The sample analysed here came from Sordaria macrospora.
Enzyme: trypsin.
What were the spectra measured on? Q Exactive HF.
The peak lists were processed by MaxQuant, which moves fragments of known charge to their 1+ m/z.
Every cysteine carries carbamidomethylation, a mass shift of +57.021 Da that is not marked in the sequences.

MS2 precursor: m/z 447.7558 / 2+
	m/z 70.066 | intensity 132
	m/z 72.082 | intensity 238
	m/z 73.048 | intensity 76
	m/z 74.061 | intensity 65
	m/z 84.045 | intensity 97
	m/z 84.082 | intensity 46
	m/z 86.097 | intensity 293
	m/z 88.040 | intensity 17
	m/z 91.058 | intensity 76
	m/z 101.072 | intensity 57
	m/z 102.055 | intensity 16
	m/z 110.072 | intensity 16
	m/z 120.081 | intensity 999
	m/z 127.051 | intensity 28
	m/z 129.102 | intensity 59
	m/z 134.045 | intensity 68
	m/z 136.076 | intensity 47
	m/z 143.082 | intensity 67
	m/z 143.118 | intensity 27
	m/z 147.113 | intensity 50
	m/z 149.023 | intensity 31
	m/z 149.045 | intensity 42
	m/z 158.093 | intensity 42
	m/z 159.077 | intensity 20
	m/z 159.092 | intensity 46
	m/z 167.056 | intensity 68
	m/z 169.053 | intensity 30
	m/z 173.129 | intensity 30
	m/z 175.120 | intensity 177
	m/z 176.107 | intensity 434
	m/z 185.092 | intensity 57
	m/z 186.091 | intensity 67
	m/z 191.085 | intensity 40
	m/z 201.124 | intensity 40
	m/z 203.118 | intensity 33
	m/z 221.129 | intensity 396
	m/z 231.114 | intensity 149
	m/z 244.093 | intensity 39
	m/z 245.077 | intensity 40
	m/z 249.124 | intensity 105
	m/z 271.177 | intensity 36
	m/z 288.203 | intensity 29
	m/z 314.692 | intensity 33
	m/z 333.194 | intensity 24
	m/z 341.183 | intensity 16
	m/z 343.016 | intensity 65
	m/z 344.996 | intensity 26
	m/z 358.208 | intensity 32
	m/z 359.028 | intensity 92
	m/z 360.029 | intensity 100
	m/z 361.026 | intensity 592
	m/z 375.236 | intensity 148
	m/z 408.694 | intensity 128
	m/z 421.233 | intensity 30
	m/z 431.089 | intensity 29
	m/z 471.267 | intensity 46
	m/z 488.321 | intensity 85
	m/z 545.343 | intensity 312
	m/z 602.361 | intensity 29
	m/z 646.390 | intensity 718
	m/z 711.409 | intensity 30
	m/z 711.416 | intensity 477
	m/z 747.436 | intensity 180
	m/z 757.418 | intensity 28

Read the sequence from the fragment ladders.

The precursor ion (m/z 447.7558, charge 2+) has a neutral mass of 893.497 Da.

The y ions, taken from the C-terminus, build up from water plus a proton (19.018):
y1 175.120: +156.102 = R
y2 288.203: +113.083 = L/I
y3 375.236: +87.033 = S
y4 488.321: +113.085 = L/I
y5 545.343: +57.022 = G
y6 646.390: +101.047 = T
y7 747.436: +101.046 = T
Mass difference, last y ion to MH+: 147.07 = F

Assigned peptide FTTGLSIR, theoretical mass 893.497 Da. The ladders do not distinguish L from I.

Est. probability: 99%
Peak assignments:
120.081  F immonium
646.390  y6
221.129  a2
545.343  y5
86.097  L/I immonium
747.436  y7
175.120  y1
231.114  b2-H2O
375.236  y3
249.124  b2
488.321  y4
74.061  T immonium
158.093  y1-NH3
201.124  int LS
271.177  y2-NH3
314.692  y6-H2O++
358.208  y3-NH3
173.129  int LS-CO
288.203  y2
159.077  int TG